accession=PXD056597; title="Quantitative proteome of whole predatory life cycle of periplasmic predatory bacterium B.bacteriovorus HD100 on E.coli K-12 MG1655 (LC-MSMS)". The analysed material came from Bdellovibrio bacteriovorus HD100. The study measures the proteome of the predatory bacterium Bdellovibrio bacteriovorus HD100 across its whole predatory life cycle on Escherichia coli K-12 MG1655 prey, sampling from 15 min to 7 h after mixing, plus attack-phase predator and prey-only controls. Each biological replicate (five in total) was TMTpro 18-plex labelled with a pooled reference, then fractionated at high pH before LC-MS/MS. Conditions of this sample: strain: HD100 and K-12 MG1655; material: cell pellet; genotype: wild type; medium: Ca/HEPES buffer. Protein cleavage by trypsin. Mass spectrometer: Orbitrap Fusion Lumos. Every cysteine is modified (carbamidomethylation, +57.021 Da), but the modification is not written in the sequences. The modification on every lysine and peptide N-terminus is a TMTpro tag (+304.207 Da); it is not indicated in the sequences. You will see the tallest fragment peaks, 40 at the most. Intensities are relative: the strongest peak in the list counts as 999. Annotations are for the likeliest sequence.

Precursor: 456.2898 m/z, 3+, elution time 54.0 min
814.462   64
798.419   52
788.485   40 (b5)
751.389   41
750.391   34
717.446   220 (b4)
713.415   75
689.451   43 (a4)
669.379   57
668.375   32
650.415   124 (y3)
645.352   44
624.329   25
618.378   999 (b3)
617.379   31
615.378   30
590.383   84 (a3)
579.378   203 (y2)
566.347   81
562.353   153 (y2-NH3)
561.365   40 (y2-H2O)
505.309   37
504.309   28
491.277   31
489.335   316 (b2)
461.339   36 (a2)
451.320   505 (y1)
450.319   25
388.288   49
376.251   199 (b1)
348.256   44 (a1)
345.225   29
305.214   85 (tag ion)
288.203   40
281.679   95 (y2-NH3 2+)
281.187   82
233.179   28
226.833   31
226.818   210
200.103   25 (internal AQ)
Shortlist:
  ALEVAQK (confidence 98%)
Elemental formula: C49[13C]14H109N11[15N]4O17
Theoretical neutral mass: 1365.8477 Da
Intensity explained: 74%
Backbone bonds with an ion: 6 of 6
Protein match: Uncharacterized protein (Bd0075, Q6MRK3)
Position in protein: 472-478
Taxon: Bdellovibrio bacteriovorus